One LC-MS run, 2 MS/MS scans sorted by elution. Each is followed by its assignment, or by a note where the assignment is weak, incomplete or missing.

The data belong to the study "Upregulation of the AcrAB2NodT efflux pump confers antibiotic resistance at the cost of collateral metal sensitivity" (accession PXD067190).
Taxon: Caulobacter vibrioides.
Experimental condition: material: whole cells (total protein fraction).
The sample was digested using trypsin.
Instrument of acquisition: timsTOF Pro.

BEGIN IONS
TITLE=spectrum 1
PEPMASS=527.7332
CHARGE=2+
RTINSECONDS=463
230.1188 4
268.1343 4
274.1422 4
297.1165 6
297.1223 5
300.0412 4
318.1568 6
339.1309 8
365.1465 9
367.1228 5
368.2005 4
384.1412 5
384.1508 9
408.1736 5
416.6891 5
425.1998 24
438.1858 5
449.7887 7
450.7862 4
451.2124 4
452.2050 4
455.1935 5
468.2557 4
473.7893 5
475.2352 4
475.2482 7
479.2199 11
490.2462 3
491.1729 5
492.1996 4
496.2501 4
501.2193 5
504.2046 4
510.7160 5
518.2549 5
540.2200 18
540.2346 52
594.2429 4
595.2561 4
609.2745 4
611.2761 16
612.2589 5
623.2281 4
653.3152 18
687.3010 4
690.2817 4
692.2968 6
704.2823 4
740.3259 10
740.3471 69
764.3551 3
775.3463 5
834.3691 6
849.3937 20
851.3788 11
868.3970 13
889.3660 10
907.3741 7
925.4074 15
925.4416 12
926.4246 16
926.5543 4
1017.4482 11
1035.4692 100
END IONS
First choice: none found

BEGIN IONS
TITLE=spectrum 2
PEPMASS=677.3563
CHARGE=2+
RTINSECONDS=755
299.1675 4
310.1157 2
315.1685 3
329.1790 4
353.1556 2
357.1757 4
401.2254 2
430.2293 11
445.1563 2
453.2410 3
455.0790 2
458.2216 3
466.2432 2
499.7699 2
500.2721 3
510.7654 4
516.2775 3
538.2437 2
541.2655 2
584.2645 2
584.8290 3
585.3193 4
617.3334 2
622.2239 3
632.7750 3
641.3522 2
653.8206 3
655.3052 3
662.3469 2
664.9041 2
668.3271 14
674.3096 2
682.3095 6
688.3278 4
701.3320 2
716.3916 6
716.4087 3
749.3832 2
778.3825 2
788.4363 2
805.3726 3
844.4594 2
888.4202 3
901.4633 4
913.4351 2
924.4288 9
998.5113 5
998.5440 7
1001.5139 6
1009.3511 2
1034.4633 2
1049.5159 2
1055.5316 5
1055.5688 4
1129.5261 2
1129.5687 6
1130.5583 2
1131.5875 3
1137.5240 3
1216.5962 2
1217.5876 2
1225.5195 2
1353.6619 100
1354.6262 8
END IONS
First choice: none found
Part of the spectrum fits: HSGALSELEPDAK [z=2] - 353.1556 b4, 430.2293 y4, 466.2432 b5, 1001.5139 y9, 1129.5687 y11